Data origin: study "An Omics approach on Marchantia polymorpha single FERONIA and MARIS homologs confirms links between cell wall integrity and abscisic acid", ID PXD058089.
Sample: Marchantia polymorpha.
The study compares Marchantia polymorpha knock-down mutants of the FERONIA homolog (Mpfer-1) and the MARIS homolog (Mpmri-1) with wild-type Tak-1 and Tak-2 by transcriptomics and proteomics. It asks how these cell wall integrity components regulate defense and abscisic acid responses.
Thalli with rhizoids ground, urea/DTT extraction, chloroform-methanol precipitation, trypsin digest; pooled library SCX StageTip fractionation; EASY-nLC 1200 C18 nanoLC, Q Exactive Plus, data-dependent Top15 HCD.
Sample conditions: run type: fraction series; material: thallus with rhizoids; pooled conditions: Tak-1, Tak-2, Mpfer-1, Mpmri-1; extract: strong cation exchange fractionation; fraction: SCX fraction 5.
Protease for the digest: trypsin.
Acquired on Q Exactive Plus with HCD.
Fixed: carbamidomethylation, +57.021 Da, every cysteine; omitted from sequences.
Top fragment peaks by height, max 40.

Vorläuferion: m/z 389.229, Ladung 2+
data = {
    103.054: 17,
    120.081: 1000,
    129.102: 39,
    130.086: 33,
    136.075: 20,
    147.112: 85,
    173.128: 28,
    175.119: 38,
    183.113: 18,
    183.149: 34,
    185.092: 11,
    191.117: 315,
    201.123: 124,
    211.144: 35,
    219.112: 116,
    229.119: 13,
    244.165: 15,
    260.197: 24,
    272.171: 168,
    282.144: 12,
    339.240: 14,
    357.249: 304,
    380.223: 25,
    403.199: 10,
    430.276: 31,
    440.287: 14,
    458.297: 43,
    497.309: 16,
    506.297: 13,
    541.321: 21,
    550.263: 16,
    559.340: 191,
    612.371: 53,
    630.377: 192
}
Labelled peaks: 147.11 is y(1) +K, 260.20 is y(2) +L, 357.25 is y(3) +P, 458.30 is y(4) +T, 559.34 is y(5) +T, 630.38 is y(6) +A, 219.11 is b(2) +FA, 129.10 is y(1)-H2O, 130.09 is y(1)-NH3, 339.24 is y(3)-H2O, 440.29 is y(4)-H2O, 612.37 is y(6)-H2O, 403.20 is b(4)-H2O, 191.12 is a(2), 380.22 is precursor-H2O²⁺, 183.15 is internal-PL-CO, 211.14 is internal-PL, 120.08 is F immonium
Top candidate: FATTPLK 0.99
PTMs: none; Chemical formula: C37H60N8O10; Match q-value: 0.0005; Source protein: Glutaredoxin-dependent peroxiredoxin (AXG93_3217s1600, A0A176VXN0); Organism: Marchantia polymorpha; Residues the ladder does not order: none